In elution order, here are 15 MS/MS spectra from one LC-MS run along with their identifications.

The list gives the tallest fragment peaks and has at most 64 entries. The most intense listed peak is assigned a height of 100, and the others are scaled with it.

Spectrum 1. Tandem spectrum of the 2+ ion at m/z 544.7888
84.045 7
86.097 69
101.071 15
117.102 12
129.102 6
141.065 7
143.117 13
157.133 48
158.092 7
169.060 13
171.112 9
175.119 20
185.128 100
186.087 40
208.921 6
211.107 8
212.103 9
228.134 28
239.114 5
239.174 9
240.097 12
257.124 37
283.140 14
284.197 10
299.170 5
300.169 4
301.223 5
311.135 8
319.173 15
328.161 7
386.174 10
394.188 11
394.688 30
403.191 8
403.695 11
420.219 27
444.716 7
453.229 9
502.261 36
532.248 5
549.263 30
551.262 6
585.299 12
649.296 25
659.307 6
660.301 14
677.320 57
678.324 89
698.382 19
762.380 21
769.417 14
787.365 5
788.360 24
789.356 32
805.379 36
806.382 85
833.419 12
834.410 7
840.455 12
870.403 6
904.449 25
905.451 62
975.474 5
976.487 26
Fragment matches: y1 +R at 175.12; y3 +GS at 319.17; y4 +T at 420.22; y5 +E at 549.26; y6 +Q at 677.32; y7 +Q at 805.38; y7²⁺ at 403.19; y8 +V at 904.45; b2 +LA at 185.13; b3 +V at 284.20; y1-NH3 at 158.09; y6-H2O at 659.31; y7-H2O at 787.37; y7-NH3 at 788.36; y7-H2O²⁺ at 394.19; a2 at 157.13; AVQ internal at 299.17; E-H2O immonium at 84.05; L/I immonium at 86.10; Q immonium at 101.07
Potential peptides:
1) LAVQQETGSR (prob. 99%)
Theoretical neutral mass: 1087.5622 Da
Error: +0.8 ppm
Bonds covered: 7 of 9

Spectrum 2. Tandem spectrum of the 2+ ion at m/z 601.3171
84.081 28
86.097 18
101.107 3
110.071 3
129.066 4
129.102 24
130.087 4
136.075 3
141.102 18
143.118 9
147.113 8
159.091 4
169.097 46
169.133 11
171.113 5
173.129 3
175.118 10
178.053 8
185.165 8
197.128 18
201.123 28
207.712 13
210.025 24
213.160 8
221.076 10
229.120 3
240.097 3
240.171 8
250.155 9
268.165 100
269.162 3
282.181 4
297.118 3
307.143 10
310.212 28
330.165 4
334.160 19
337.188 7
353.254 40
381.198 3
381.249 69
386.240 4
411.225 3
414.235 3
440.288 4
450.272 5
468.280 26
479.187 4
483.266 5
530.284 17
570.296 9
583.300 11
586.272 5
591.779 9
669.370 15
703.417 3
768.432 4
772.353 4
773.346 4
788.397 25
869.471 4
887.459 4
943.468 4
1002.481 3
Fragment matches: y1 +K at 147.11; y2 +C(cam) at 307.14; y4 +GD at 479.19; y7 +PIV at 788.40; y8 +V at 887.46; y9 +D at 1002.48; b4 at 414.24; y1-H2O at 129.10; y1-NH3 at 130.09; a1 at 101.11; a4 at 386.24; K-NH3 immonium at 84.08; L/I immonium at 86.10
Potential peptides:
1) KADVPIVGDC(cam)K (prob. 90%)
Theoretical neutral mass: 1200.6173 Da
Error: +2.0 ppm
Bonds covered: 6 of 10

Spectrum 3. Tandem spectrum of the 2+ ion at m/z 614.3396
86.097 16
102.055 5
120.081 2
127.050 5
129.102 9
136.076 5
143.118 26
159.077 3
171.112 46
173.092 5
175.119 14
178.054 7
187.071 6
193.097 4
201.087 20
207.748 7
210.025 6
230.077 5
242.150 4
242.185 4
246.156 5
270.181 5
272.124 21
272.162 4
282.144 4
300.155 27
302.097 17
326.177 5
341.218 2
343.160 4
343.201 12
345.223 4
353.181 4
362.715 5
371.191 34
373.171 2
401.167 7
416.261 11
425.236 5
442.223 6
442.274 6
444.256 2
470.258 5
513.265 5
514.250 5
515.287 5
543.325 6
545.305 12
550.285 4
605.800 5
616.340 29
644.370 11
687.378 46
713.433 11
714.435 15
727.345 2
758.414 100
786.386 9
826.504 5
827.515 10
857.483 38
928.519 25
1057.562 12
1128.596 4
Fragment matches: y1 +R at 175.12; y2 +A at 246.16; y3 +V at 345.22; y4 +A at 416.26; y5 +E at 545.31; y6 +A at 616.34; y7 +A at 687.38; y8 +A at 758.41; y9 +V at 857.48; y10 +A at 928.52; y11 +E at 1057.56; y12 +A at 1128.60; b2 +VA at 171.11; b3 +E at 300.16; b4 +A at 371.19; b5 +V at 470.26; b3-H2O at 282.14; b4-H2O at 353.18; a2 at 143.12; a3 at 272.16; AE-CO internal at 173.09; AE internal at 201.09; AVA internal at 242.15; AEA internal at 272.12; AAAE internal at 343.16; E immonium at 102.06
Potential peptides:
1) VAEAVAAAEAVAR (prob. 99%)
Theoretical neutral mass: 1226.6619 Da
Error: +2.2 ppm
Bonds covered: 12 of 12
Probably co-isolated: DADVIVVATPAR, charge 2, m/z 613.84; its peaks: b2 at 187.07; b3 at 302.10; b4 at 401.17; y4 at 444.26; b5 at 514.25; y7 at 713.43

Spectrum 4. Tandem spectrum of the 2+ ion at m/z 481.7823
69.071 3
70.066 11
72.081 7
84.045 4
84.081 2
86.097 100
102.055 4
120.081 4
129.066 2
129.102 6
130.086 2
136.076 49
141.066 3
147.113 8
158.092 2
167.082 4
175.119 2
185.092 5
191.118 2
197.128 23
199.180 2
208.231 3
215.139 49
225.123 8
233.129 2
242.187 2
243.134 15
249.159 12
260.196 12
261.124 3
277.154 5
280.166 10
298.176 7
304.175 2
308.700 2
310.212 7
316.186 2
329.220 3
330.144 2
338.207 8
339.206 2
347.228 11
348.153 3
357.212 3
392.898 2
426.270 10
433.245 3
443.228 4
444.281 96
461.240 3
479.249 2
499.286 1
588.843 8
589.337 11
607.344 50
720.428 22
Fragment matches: y1 +K at 147.11; y2 +L at 260.20; y3 +S at 347.23; y4 +P at 444.28; y5 +Y at 607.34; y5²⁺ at 304.18; y6 +I at 720.43; b2 +EL at 243.13; y1-H2O at 129.10; y1-NH3 at 130.09; y2-H2O at 242.19; y3-H2O at 329.22; y4-H2O at 426.27; y5-H2O at 589.34; b2-H2O at 225.12; b3-H2O at 338.21; a1 at 102.06; a2 at 215.14; PS-H2O internal at 167.08; PS internal at 185.09; YP-CO internal at 233.13; IY-CO internal at 249.16; YP internal at 261.12; IY internal at 277.15; PSL-H2O internal at 280.17; PSL internal at 298.18; YPS-H2O internal at 330.14; YPS internal at 348.15; IYPS internal at 461.24; P immonium at 70.07; E-H2O immonium at 84.05; K-NH3 immonium at 84.08; L/I immonium at 86.10; Y immonium at 136.08
Potential peptides:
1) ELIYPSLK (prob. 99%)
Theoretical neutral mass: 961.5484 Da
Error: +1.7 ppm
Bonds covered: 6 of 7

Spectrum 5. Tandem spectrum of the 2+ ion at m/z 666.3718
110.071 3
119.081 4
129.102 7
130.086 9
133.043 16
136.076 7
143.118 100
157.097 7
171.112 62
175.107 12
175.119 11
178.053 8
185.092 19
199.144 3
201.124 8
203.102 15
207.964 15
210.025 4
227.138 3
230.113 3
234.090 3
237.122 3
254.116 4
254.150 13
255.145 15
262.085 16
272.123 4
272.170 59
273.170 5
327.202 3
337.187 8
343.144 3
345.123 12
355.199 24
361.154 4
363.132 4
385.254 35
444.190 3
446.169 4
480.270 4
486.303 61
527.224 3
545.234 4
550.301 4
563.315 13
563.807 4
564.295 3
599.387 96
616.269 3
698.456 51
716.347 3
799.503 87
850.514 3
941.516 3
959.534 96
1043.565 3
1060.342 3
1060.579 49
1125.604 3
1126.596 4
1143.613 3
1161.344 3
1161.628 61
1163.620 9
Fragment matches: y1 +R at 175.12; y2 +P at 272.17; y3 +L at 385.25; y4 +T at 486.30; y5 +L at 599.39; y6 +V at 698.46; y7 +T at 799.50; y8 +C(cam) at 959.53; y8²⁺ at 480.27; y10 +TT at 1161.63; b2 +AV at 171.11; b10 at 1060.58; y2-NH3 at 255.15; y8-H2O at 941.52; y10-H2O at 1143.61; b3-H2O at 254.15; b4-H2O at 355.20; a2 at 143.12; TT-CO internal at 175.11; TT-H2O internal at 185.09; VT internal at 201.12; TT internal at 203.10; TC(cam)-CO internal at 234.09; TC(cam) internal at 262.09; C(cam)TV-H2O internal at 343.14; TTC(cam)-H2O internal at 345.12; C(cam)TV internal at 361.15; TTC(cam) internal at 363.13; C(cam) immonium at 133.04
Potential peptides:
1) AVTTC(cam)TVLTLPR (prob. 99%)
Theoretical neutral mass: 1330.7279 Da
Error: +0.9 ppm
Bonds covered: 9 of 11

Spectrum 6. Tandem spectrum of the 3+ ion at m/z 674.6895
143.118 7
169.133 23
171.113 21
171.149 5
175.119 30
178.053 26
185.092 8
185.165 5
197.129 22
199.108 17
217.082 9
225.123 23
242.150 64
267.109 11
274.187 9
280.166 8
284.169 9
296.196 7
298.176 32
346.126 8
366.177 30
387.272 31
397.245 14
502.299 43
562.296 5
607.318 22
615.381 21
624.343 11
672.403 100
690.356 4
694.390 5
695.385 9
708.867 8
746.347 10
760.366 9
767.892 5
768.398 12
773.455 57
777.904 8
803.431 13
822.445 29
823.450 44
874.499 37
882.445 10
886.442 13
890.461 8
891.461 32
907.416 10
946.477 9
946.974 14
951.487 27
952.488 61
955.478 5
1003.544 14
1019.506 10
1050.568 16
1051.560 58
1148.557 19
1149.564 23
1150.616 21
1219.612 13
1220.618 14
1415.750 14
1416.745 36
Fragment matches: y1 +R at 175.12; y2 +V at 274.19; y3 +L at 387.27; y4 +D at 502.30; y5 +L at 615.38; y6 +G at 672.40; y7 +T at 773.46; y8 +T at 874.50; y9 +E at 1003.54; y11 +SE at 1219.61; y13 +PV at 1415.75; b2 +LQ at 242.15; b5 +VEH at 607.32; b7 +PV at 803.43; b8 +S at 890.46; b9 +E at 1019.51; b10 +E at 1148.56; y14-H2O²⁺ at 767.89; y14-NH3²⁺ at 768.40; y16-NH3²⁺ at 882.45; y17-NH3²⁺ at 946.48; b2-NH3 at 225.12; GL-CO internal at 143.12; PV-CO internal at 169.13; GL internal at 171.11; PV internal at 197.13; SE internal at 217.08; EH internal at 267.11; SEE internal at 346.13; VEH internal at 366.18; y17-NH3²⁺ iso1 at 946.97; b10 iso1 at 1149.56; y11 iso1 at 1220.62
Potential peptides:
1) LQVEHPVSEETTGLDLVR (prob. 99%)
Theoretical neutral mass: 2021.0429 Da
Error: +1.8 ppm
Bonds covered: 13 of 17

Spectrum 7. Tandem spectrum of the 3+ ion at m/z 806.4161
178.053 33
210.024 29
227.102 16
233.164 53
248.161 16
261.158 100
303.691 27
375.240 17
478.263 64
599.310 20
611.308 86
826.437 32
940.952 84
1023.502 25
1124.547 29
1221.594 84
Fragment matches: y2 +TK at 248.16; y9 at 1023.50; y10 +T at 1124.55; y11 +P at 1221.59; y11²⁺ at 611.31; b7 at 599.31; b9 +VQ at 826.44; b2-NH3 at 227.10; LF-CO internal at 233.16; LF internal at 261.16
Potential peptides:
1) DKAGAGVVQIEGAPTDNNATLFTK (prob. 90%)
Theoretical neutral mass: 2416.2234 Da
Error: +1.3 ppm
Bonds covered: 6 of 23

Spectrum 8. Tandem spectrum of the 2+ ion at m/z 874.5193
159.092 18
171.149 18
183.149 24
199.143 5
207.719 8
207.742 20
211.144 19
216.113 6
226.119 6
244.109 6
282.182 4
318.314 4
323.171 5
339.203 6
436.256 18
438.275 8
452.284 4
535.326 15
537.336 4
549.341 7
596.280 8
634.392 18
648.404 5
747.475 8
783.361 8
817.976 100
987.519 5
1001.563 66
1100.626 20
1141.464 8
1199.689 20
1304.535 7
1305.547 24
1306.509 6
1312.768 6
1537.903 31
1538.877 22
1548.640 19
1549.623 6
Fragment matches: y10 at 1001.56; y11 +V at 1100.63; y12 +V at 1199.69; y13 +I at 1312.77; y15 +PQ at 1537.90; y16²⁺ +P at 817.98; b2 +IP at 211.14; b4 +PQ at 436.26; b5 +I at 549.34; b6 +V at 648.40; b7 +V at 747.48; a2 at 183.15; VV-CO internal at 171.15; VV internal at 199.14; PQ internal at 226.12; PIA internal at 282.18; PPQ internal at 323.17; PQI internal at 339.20; PPQIV internal at 535.33; PQIVV internal at 537.34; PPQIVV internal at 634.39
Potential peptides:
1) IPPQIVVPIASGSQLTK (prob. 90%)
Theoretical neutral mass: 1747.0244 Da
Error: -0.2 ppm
Bonds covered: 6 of 16

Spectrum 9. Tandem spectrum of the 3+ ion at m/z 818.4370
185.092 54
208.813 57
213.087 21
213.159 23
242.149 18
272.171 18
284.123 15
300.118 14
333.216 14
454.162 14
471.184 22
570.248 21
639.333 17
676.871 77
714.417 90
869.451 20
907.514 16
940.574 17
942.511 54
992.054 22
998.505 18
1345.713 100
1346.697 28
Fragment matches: y3 +SVK at 333.22; y8 at 869.45; y9 +E at 998.51; y12 +PLH at 1345.71; y17²⁺ at 942.51; y18²⁺ +V at 992.05; b2 +DP at 213.09; b3 +S at 300.12; b5 +GN at 471.18; b6 +V at 570.25; b5-NH3 at 454.16; a2 at 185.09; LQ internal at 242.15
Potential peptides:
1) DPSGNVALLQLPLHEGWVGHSVK (prob. 90%)
Theoretical neutral mass: 2452.2863 Da
Error: +1.2 ppm
Bonds covered: 8 of 22

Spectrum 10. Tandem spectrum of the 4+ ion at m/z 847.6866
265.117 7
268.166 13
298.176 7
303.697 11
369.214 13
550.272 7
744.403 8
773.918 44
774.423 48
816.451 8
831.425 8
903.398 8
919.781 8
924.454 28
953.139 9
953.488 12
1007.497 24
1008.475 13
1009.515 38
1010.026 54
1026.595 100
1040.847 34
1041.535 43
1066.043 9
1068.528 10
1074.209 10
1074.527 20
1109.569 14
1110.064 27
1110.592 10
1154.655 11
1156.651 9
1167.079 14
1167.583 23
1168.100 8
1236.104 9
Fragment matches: y7 at 816.45; y9 +PI at 1026.60; y10 +Q at 1154.66; y14²⁺ at 773.92; y15²⁺ +D at 831.43; y17²⁺ +GE at 924.45; y19²⁺ +GL at 1009.52; y20²⁺ +I at 1066.04; y21²⁺ +S at 1109.57; y22²⁺ +D at 1167.08; y25³⁺ +WTH at 919.78; y28³⁺ +TYV at 1040.85; b3 +APV at 268.17; b4 +T at 369.21; TY internal at 265.12; PVT internal at 298.18; y14²⁺ iso1 at 774.42; y21²⁺ iso1 at 1110.06; y22²⁺ iso1 at 1167.58
Potential peptides:
1) APVTYVWTHDSIGLGEDGPTHQPIEQLSALR (prob. 90%)
Theoretical neutral mass: 3386.6895 Da
Error: +8.2 ppm
Bonds covered: 13 of 30

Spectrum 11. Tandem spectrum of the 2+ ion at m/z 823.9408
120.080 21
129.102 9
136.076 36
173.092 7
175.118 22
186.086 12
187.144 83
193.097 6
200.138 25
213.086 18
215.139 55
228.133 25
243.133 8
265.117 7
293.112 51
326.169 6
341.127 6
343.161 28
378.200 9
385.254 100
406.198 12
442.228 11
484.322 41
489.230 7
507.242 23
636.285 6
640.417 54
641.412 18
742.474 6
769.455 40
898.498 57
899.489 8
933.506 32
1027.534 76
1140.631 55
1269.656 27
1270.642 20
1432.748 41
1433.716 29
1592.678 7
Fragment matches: y1 +R at 175.12; y3 +PL at 385.25; y4 +V at 484.32; y6 +GV at 640.42; y7 +E at 769.46; y8 +E at 898.50; y9 +E at 1027.53; y10 +L at 1140.63; y11 +E at 1269.66; y12 +Y at 1432.75; b2 +TI at 215.14; b3 +Y at 378.20; b4 +E at 507.24; b4-H2O at 489.23; a2 at 187.14; EL internal at 243.13; YE-CO internal at 265.12; YE internal at 293.11; IYE internal at 406.20; Y immonium at 136.08
Potential peptides:
1) TIYELEEEGVVPLR (prob. 90%)
Theoretical neutral mass: 1645.8563 Da
Error: +6.5 ppm
Bonds covered: 10 of 13

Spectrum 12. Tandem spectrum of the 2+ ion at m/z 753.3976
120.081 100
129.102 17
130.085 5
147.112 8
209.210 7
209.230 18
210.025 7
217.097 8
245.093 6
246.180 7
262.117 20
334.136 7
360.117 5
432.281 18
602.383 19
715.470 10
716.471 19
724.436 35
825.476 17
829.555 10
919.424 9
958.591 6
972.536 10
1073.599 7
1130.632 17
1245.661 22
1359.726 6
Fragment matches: y1 +K at 147.11; y2 +V at 246.18; y4 +SV at 432.28; y6 +GI at 602.38; y7 +L at 715.47; b2 +FN at 262.12; y1-H2O at 129.10; y1-NH3 at 130.09; b2-NH3 at 245.09; b3-NH3 at 360.12; F immonium at 120.08
Potential peptides:
1) FNDGDELLGISVVK (prob. 90%)
Theoretical neutral mass: 1504.7773 Da
Error: +2.2 ppm
Bonds covered: 6 of 13

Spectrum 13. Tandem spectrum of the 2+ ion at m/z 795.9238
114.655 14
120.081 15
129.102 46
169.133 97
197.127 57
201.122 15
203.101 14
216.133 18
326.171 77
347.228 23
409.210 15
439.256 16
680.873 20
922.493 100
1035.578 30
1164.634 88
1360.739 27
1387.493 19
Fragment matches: y3 +SKI at 347.23; y8 at 922.49; y9 +L at 1035.58; y12 +PVE at 1360.74; y12²⁺ at 680.87; b4-H2O at 409.21; a2 at 203.10; PV-CO internal at 169.13; PV internal at 197.13; LS internal at 201.12; SK internal at 216.13; PVE internal at 326.17; PVEL internal at 439.26; F immonium at 120.08
Potential peptides:
1) ETPVELSFNQVSKI (prob. 90%)
Theoretical neutral mass: 1589.8301 Da
Error: +1.9 ppm
Bonds covered: 4 of 13

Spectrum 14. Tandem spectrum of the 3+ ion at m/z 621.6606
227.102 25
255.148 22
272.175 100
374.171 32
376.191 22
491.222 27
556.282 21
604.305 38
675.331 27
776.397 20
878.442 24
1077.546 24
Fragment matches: y3 +NSR at 376.19; y4 +D at 491.22; y5 +L at 604.31; y6 +A at 675.33; y7 +T at 776.40; y10 +SLT at 1077.55; a2 at 272.18; PE internal at 227.10; PEF internal at 374.17
Potential peptides:
1) WIPEFLSLTTALDNSR (prob. 90%)
Theoretical neutral mass: 1861.9574 Da
Error: +1.4 ppm
Bonds covered: 6 of 15

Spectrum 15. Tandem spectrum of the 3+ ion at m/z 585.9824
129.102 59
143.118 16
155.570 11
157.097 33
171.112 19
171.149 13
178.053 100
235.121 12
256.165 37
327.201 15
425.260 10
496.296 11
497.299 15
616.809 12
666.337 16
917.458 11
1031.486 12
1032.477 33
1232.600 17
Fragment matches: y3 +HLR at 425.26; y4 +A at 496.30; y8 at 1031.49; b2 +GV at 157.10; b3 +V at 256.17; b4 +A at 327.20; a2 at 129.10
Potential peptides:
1) GVVAVVSLDEYQAHLR (prob. 90%)
Theoretical neutral mass: 1754.9315 Da
Error: -3.5 ppm
Bonds covered: 6 of 15

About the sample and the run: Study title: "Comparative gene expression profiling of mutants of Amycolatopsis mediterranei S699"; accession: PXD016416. Taxonomy: Amycolatopsis mediterranei S699. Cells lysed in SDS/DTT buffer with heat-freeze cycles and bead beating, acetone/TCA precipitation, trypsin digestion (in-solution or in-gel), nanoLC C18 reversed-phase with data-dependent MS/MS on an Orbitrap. Experimental condition: material: cells. Proteolysis: trypsin. Note that the instrument was Q Exactive.